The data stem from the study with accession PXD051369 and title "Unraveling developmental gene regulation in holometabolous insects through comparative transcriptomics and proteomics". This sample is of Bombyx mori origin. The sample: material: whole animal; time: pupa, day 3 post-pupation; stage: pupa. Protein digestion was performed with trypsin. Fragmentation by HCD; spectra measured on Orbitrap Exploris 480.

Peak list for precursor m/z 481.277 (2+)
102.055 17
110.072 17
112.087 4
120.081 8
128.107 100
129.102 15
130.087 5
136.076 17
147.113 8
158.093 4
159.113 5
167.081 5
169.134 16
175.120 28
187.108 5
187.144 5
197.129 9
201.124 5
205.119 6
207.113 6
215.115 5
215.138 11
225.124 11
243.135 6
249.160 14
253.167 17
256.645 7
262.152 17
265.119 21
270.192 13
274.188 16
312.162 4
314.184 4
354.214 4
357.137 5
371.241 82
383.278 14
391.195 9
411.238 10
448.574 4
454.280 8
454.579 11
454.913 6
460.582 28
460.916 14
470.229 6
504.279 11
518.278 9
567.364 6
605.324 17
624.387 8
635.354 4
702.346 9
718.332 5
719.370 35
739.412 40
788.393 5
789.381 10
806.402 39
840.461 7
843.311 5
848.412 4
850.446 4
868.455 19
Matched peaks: none made
Putative peptide: not identified
Observed mass: 960.539 Da